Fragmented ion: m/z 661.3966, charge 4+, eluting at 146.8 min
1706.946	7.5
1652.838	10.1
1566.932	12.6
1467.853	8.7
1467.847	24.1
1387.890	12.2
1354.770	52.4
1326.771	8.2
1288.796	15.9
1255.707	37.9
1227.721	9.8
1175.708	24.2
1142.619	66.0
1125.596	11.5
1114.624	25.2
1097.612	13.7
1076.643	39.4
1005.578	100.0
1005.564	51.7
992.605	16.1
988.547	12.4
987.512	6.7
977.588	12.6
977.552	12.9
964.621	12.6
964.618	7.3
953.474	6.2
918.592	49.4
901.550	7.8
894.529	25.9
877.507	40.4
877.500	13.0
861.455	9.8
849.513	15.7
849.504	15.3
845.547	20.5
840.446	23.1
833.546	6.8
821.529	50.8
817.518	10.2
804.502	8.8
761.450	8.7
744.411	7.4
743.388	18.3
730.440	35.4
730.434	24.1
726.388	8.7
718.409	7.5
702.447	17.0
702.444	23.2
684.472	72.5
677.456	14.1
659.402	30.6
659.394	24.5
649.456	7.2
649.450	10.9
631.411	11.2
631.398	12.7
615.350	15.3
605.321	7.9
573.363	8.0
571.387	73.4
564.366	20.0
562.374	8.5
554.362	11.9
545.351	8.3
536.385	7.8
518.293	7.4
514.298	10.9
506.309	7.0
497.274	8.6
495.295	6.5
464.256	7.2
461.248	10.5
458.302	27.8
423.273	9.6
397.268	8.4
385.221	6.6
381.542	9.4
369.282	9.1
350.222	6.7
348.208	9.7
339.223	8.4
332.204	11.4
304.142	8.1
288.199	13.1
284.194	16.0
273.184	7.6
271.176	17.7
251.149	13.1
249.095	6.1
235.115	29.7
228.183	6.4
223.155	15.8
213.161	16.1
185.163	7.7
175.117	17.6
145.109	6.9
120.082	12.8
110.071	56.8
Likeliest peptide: [iTRAQ4plex]-K[iTRAQ4plex]QNAFQHLVLVASPHILGLLR
Chance of being right: 0.99
Formula: C117[13C]6H204N34[15N]2O28 | Theoretical neutral mass: 2641.5788 Da | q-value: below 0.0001 | Protein match: Host attachment protein (DN052_05630, A0A2W1KT47) | Taxon: Acidithiobacillus ferrooxidans
Explained peaks:
- 175.117: y1
- 288.199: y2
- 458.302: y4
- 571.387: y5
- 684.472: y6
- 821.529: y7
- 918.592: y8
- 1076.643: y10
- 1175.708: y11
- 1288.796: y12
- 992.605: y18²⁺
- 545.351: b2
- 273.184: b2²⁺
- 659.402: b3
- 730.440: b4
- 877.507: b5
- 1005.578: b6
- 1142.619: b7
- 381.542: b7³⁺
- 1255.707: b8
- 1354.770: b9
- 1467.853: b10
- 1566.932: b11
- 271.176: y2-NH3
- 554.362: y5-NH3
- 804.502: y7-NH3
- 901.550: y8-NH3
- 988.547: b6-NH3
- 1125.596: b7-NH3
- 631.411: a3
- 702.444: a4
- 849.513: a5
- 1114.624: a7
- 1326.771: a9
- 223.155: int. HL-CO
- 235.115: int. PH
- 251.149: int. HL
- 284.194: int. LVA
- 110.071: Imm-H
- 120.082: Imm-F
- 145.109: intact tag

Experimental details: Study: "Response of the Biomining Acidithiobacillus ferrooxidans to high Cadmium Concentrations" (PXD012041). Taxon: Acidithiobacillus ferrooxidans ATCC 53993. Sample details: strain: ATCC 53993; material: cells; itraq mix: control (114), adapted to 100 mM CdSO4 (115), 60 min shock in 75 mM CdSO4 (116). Proteins were subjected to digestion with trypsin. Recorded on TripleTOF 5600.